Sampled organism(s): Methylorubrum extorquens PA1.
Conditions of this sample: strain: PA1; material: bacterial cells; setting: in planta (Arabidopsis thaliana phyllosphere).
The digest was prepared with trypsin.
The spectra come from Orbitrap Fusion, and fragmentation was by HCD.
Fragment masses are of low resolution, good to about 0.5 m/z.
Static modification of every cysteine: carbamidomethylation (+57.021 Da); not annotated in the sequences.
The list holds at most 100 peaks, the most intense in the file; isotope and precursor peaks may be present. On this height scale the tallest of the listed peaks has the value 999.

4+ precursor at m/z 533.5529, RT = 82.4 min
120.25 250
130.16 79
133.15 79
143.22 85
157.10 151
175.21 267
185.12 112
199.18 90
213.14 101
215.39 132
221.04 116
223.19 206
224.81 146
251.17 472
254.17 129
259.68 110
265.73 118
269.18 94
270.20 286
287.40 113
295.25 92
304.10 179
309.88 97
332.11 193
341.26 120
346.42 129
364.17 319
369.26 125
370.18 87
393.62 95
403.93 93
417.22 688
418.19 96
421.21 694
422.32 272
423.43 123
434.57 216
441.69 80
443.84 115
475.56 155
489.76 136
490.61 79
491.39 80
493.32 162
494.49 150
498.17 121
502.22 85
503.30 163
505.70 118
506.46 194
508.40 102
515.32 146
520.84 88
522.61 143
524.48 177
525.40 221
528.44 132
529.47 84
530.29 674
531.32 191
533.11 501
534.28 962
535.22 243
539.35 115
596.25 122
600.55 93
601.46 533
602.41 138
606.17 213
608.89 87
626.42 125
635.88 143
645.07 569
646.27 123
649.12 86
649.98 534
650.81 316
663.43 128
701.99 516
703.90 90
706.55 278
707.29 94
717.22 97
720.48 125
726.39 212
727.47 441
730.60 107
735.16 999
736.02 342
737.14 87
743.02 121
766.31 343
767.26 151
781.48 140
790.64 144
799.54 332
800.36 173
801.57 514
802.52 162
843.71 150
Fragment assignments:
304.10  y2 +ER
417.22  y3 +L
530.29  y4 +L
601.46  y5 +A
528.44  y9²⁺
649.98  y11²⁺ +SR
706.55  y12²⁺ +L
735.16  y13²⁺ +G
799.54  y14²⁺ +E
251.17  b2 +HL
364.17  b3 +L
421.21  b4 +G
663.43  b6 +IE
645.07  b12²⁺
766.31  b14²⁺ +IE
801.57  b15²⁺ +A
157.10  y1-H2O
418.19  y3 13C
422.32  b4 13C
531.32  y4 13C
602.41  y5 13C
Candidates, best first: {"HLLGIEGLSRPDIEALLER": "very high"}
Modified residues: none | Molecular formula: C94H159N27O29 | Theoretical neutral mass: 2130.1797 Da | Error: +1.3 ppm | Matched intensity: 39% | Backbone bonds with an ion: 13 of 18 | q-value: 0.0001 | Taxon: Methylorubrum extorquens